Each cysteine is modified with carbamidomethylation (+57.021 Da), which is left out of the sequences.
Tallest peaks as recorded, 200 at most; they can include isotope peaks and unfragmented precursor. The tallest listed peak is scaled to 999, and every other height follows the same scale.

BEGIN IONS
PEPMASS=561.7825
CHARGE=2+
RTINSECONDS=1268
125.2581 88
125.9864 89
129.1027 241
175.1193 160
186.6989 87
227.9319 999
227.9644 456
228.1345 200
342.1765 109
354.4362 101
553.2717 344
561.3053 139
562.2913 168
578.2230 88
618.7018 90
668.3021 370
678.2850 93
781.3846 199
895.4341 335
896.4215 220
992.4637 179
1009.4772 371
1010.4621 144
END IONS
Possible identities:
#1 INNIDNTYR - 99%
Modified residues: none
Formula: C47H75N15O17
Calculated monoisotopic mass: 1121.5465 Da
Intensity explained: 40%
Residues the ladder does not order: N6-Y8
Peak annotations:
ion	m/z
y1	175.1193
b2	228.1345
b3	342.1765
y4	553.2717
y5	668.3021
y6	781.3846
y7	895.4341
y8	1009.4772

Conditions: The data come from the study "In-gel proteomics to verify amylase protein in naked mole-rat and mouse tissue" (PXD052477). Organisms in this study: Mus musculus and Heterocephalus glaber. Sample details: extract: in-gel tryptic digest. Digestion was done with trypsin. Tandem mass spectra were obtained on Orbitrap Exploris 480 by means of HCD fragmentation.